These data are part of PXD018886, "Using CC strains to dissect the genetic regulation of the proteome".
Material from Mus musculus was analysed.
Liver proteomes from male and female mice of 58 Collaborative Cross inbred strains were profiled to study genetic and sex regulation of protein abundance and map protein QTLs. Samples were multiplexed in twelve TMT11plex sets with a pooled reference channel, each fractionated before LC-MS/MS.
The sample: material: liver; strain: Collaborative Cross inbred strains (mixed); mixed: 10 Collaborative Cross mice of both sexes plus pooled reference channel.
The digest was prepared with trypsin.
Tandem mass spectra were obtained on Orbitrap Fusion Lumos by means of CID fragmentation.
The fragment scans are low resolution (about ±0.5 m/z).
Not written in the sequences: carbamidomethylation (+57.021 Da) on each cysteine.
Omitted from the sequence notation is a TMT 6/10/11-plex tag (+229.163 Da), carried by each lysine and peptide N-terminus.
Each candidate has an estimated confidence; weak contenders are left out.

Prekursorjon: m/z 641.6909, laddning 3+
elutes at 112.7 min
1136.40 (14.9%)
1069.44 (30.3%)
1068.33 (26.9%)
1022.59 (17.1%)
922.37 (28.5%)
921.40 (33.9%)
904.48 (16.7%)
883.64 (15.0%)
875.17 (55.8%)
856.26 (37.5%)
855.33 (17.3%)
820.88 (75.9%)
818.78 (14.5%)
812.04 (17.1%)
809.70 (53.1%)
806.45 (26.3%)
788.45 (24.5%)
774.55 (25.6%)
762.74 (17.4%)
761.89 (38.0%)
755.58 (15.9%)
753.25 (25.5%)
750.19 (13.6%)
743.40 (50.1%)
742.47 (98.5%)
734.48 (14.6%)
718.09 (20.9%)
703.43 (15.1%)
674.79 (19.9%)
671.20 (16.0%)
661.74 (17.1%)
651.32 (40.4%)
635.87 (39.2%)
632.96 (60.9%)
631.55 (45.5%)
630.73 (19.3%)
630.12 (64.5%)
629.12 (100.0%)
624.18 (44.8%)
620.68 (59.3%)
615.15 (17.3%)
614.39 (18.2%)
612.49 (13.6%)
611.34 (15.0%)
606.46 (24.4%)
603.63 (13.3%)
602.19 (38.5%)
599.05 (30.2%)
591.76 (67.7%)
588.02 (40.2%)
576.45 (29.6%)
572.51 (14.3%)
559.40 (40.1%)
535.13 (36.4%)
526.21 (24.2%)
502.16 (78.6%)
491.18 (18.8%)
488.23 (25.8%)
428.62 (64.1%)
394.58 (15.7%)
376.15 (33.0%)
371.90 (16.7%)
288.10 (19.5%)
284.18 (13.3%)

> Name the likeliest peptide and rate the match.
TQLGLLM[Oxidation]DGFNSLLR (99%)

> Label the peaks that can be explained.
- 288.10: y2
- 488.23: y4
- 502.16: b7(2+)
- 535.13: y9(2+)
- 559.40: b8(2+)
- 588.02: b9(2+)
- 591.76: y10(2+)
- 602.19: y5
- 611.34: b4-H2O
- 629.12: b4
- 635.87: parent-H2O(3+)
- 661.74: b10(2+)
- 742.47: b5
- 743.40: b5 M+1
- 761.89: b12(2+)
- 806.45: y7
- 818.78: b13(2+)
- 855.33: b6
- 875.17: b14(2+)
- 921.40: y8
- 1068.33: y9

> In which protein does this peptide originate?
Phosphatidylinositol-3-phosphatase SAC1 (Sacm1l, Q9EP69), residues 466 to 480.

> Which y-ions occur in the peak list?
y2, y4, y5, y7, y8, y9 and y10.